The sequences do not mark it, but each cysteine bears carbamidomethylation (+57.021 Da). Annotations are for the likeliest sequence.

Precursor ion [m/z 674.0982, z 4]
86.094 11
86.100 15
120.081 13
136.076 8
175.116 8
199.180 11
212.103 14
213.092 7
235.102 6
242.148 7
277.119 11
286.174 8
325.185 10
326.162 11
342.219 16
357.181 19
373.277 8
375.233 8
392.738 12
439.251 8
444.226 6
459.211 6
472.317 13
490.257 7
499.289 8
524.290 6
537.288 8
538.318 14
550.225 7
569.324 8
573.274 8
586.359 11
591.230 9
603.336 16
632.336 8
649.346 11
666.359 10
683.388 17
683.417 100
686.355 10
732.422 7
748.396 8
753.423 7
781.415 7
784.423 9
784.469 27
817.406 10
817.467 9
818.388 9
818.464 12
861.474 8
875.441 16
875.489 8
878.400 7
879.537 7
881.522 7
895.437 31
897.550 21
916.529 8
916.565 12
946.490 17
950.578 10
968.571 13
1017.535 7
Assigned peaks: 175.116 (y1 +R) | 472.317 (y4 +LLA) | 586.359 (y5 +N) | 683.417 (y6 +P) | 342.219 (y6 2+) | 784.469 (y7 +T) | 392.738 (y7 2+) | 897.550 (y8 +L) | 968.571 (y9 +A) | 499.289 (b5) | 879.537 (y8-H2O) | 950.578 (y9-H2O) | 686.355 (b7-NH3) | 817.406 (b8-NH3) | 199.180 (a2) | 286.174 (ALT internal) | 325.185 (PNL internal) | 86.094 (imm L/I) | 120.081 (imm F)
Call: ILGNTFGMCVLQDFEALTPNLLAR (strong, 90%)
PTMs: only the fixed ones
Calculated mass: 2692.3717 Da
Cleavages seen: 8 of 23
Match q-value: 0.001
From protein: RNA cytidine acetyltransferase (NAT10, Q9H0A0)
Position in protein: 113-136
Taxon: Homo sapiens
Observed mass: 2692.364 Da

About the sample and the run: This sample is of Homo sapiens origin. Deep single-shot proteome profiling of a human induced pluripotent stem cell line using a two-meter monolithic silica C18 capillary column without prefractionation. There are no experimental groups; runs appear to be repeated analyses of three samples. The sample: strain: 585A1 induced pluripotent stem cell line; material: cells. The digesting enzyme was trypsin. The peptides were measured on TripleTOF 5600.